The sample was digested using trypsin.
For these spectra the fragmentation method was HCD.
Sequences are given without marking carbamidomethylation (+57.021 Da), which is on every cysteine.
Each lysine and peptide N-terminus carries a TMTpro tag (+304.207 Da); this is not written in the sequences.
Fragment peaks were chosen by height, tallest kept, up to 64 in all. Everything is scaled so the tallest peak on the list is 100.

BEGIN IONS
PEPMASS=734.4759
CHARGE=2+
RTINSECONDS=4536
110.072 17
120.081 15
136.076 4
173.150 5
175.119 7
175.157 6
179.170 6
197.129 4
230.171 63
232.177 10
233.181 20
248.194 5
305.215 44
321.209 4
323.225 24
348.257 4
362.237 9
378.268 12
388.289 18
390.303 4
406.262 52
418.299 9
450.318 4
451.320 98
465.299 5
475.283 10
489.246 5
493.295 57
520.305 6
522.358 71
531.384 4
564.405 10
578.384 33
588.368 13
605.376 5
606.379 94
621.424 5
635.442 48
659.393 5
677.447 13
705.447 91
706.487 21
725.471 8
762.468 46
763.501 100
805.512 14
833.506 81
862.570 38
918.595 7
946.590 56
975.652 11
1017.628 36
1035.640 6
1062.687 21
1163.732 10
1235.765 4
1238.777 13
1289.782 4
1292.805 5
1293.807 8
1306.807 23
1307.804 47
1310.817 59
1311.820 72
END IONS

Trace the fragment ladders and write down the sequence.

The neutral mass is 1466.937 Da for the 2+ precursor at m/z 734.4759.

Starting from water plus a proton (19.018), the y series reads from the C-terminus:
y1 451.320: +432.302 = K(+304.21)
y2 522.358: +71.038 = A
y3 635.442: +113.084 = L/I
y? 763.501: +128.059 = possibly Q, or A + G (order not shown)
y? 862.570: +99.069 = V
y? 975.652: +113.082 = L/I
y? 1062.687: +87.035 = S
The whole peptide (MH+) lies 405.26 above the last y ion, matching T with the terminal +304.21

b ladder from the N-terminus, baseline proton = 1.007:
b1 406.262: +405.255 = T with the terminal +304.21
b2 493.295: +87.033 = S
b3 606.379: +113.084 = L/I
b4 705.447: +99.068 = V
b5 762.468: +57.021 = G
b6 833.506: +71.038 = A
b7 946.590: +113.084 = L/I
b8 1017.628: +71.038 = A
Last b -> MH+ - H2O (whole peptide): 432.31 = K(+304.21)

Sequence matched: TSLVGALAK (theoretical mass 1466.932 Da). The ladders do not distinguish L from I.

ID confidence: 99%
Assignments: 451.32 y1, 522.36 y2, 635.44 y3, 763.50 y5, 862.57 y6, 975.65 y7, 1062.69 y8, 406.26 b1, 493.30 b2, 606.38 b3, 705.45 b4, 762.47 b5, 833.51 b6, 946.59 b7, 1017.63 b8, 475.28 b2-18, 588.37 b3-18, 378.27 a1, 465.30 a2, 578.38 a3, 805.51 a6, 918.60 a7, 725.47 precursor-18(2+), 305.22 whole tag